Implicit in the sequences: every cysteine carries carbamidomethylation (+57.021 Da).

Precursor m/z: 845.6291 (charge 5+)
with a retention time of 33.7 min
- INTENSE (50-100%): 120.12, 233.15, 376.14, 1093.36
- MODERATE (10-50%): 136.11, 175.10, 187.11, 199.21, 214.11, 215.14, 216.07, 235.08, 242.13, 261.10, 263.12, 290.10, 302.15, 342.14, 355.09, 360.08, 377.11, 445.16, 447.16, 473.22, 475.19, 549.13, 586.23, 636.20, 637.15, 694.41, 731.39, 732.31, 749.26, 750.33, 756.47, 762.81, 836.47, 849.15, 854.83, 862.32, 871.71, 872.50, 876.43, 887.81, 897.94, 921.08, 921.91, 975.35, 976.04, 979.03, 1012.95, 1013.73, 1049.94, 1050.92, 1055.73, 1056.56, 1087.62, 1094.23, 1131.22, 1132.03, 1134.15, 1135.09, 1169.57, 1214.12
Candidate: IFDVSGSQLLQLYVVHSAPVNDVAFHPSGHFLLSGSDDR (confidence 99%)
Chemical formula: C191H287N51O58; Calculated monoisotopic mass: 4223.1076 Da; Backbone bonds with an ion: 22 of 38; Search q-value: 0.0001; Protein: POC1 centriolar protein homolog (Poc1, Q9VU65); Taxon: Drosophila melanogaster; Residues whose order the peaks leave open: I1-F2, S5-Q8, H16-S17, P19-A24, P27-F31, G35-D37
Peak identities: 120.12: imm F, 136.11: imm Y, 175.10: y1, 233.15: a2, 261.10: b2, 290.10: y2, 376.14: b3, 377.11: b3 isotope, 475.19: b4, 549.13: y5, 636.20: y6, 637.15: y6 isotope, 694.41: y13 2+, 749.26: y7, 750.33: y7 isotope, 756.47: y21 3+, 762.81: y14 2+, 836.47: y15 2+, 854.83: y24 3+, 862.32: y8, 887.81: y25 3+, 921.08: y26 3+, 975.35: y27 3+, 979.03: y18 2+ or b27 3+, 1012.95: y28 3+, 1055.73: y29 3+, 1093.36: y30 3+, 1131.22: y31 3+, 1134.15: y21 2+, 1169.57: y22 2+

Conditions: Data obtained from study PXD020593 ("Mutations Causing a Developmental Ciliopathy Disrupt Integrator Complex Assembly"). The study covers Drosophila melanogaster and Homo sapiens. The sample: strain: S2. Peptides were produced with trypsin as the protease. For these measurements the instrument was Orbitrap Fusion. Fragment tolerance: 0.5 m/z.